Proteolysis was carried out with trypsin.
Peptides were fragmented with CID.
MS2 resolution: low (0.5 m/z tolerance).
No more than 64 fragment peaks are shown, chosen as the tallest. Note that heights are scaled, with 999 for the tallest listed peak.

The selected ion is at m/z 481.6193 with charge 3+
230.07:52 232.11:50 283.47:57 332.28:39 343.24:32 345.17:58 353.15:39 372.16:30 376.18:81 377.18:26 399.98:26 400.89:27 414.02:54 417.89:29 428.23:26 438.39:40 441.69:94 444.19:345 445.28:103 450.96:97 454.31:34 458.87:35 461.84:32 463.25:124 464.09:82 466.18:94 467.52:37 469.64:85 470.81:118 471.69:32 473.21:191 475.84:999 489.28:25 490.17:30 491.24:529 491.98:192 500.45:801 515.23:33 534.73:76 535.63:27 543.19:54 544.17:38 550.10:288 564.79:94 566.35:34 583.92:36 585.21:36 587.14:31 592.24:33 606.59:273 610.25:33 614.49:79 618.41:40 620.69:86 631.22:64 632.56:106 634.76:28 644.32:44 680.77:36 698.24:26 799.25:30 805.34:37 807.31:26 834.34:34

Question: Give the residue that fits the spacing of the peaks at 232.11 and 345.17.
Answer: Spacing 113.06 -> leucine or isoleucine (L/I), residue mass 113.08.

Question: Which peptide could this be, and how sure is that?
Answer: (+229.16)-TLPEETVVIGR (probable, 95%)

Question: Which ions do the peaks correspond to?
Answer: 232.11 is y2+, 345.17 is y3+, 441.69 is b6-H2O++, 444.19 is y4+ or b2+, 450.96 is b6++, 475.84 is prec-H2O+++, 491.24 is b7-H2O++ or y9-H2O++, 500.45 is y9++ or b7++, 543.19 is y5+, 550.10 is b8++, 606.59 is b9++, 644.32 is y6+, 799.25 is b5+